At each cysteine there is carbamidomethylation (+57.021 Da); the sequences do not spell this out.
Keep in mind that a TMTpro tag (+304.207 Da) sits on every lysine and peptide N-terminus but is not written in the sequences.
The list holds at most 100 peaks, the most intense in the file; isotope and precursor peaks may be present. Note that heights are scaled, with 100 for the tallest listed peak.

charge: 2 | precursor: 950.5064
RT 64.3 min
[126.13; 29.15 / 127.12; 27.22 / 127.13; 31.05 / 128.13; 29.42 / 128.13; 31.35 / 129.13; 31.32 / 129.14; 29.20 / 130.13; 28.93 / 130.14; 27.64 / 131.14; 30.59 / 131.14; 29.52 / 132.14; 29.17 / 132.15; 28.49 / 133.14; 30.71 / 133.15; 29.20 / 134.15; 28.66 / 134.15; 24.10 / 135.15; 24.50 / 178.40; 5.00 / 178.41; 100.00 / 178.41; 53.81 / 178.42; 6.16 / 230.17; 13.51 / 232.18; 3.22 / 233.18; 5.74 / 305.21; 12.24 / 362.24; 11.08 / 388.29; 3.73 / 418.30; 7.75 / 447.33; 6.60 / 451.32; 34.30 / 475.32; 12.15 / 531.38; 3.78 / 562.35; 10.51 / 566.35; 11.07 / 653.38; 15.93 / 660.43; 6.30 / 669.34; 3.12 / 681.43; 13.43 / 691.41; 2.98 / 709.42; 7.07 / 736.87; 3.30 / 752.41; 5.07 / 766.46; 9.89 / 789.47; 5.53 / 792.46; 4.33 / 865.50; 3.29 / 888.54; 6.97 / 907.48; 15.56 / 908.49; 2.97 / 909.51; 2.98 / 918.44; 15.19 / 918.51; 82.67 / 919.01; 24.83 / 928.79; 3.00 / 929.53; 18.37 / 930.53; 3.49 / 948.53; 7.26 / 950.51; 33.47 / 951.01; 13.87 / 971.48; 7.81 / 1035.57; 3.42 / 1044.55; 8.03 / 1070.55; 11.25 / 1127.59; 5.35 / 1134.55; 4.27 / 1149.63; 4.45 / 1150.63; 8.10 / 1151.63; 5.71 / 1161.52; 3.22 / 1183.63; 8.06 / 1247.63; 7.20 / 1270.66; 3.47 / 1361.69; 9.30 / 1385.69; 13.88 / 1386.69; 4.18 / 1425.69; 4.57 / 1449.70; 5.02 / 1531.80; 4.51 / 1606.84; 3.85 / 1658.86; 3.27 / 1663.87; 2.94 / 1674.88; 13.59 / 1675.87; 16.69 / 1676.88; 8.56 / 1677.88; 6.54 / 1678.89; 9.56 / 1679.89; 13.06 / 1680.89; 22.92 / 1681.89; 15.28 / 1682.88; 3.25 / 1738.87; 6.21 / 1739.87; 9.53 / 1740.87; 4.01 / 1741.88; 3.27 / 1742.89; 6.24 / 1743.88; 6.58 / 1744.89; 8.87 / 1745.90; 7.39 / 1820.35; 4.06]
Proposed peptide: GISFM(+15.99)DYLSDK - firm
Modifications: oxidation on M5
Precursor error: +2.0 ppm
Taxon: Homo sapiens
Precursor neutral mass: 1898.998 Da
Order taken from the database: none
Assigned peaks: {"126.13": "reporter", "127.12": "reporter", "127.13": "reporter", "128.13": "reporter", "128.13": "reporter", "129.13": "reporter", "129.14": "reporter", "130.13": "reporter", "130.14": "reporter", "131.14": "reporter", "131.14": "reporter", "132.14": "reporter", "132.15": "reporter", "133.14": "reporter", "133.15": "reporter", "134.15": "reporter", "134.15": "reporter", "135.15": "reporter", "305.21": "cleaved tag", "362.24": "b1", "447.33": "a2", "451.32": "y1", "475.32": "b2", "562.35": "b3", "566.35": "y2", "653.38": "y3", "681.43": "a4", "691.41": "b4-H2O", "709.42": "b4", "766.46": "y4", "792.46": "b5-CH4SO", "907.48": "b6-CH4SO", "908.49": "b6-CH4SO isotope", "918.51": "prec-CH4SO++", "919.01": "prec-CH4SO++ isotope", "929.53": "y5", "930.53": "y5 isotope", "971.48": "b6", "1044.55": "y6", "1070.55": "b7-CH4SO", "1127.59": "y7-CH4SO", "1134.55": "b7", "1183.63": "b8-CH4SO", "1247.63": "b8", "1270.66": "b9-CH4SO", "1361.69": "y9-CH4SO", "1385.69": "b10-CH4SO", "1386.69": "b10-CH4SO isotope", "1425.69": "y9", "1449.70": "b10"}
Likely interfering peptide: LIEEVM(+15.99)IGEDK (2+), giving b2 531.38, b3 660.43, y4 752.41, b4 789.47, y5 865.50, b5 888.54, b6 1035.57

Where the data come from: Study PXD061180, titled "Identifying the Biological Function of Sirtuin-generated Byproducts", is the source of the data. Organism: Homo sapiens. The sample: strain: HCT116; material: cell lysate; extract: soluble fraction after 48-58 °C heat gradient; multiplexed treatments: water control, O-acetyl-ADP-ribose, ADP-ribose, nicotinamide, NAD, AMP (1 mM each). The enzyme used for digestion was trypsin. Instrument = Orbitrap Fusion Lumos; fragmentation = HCD.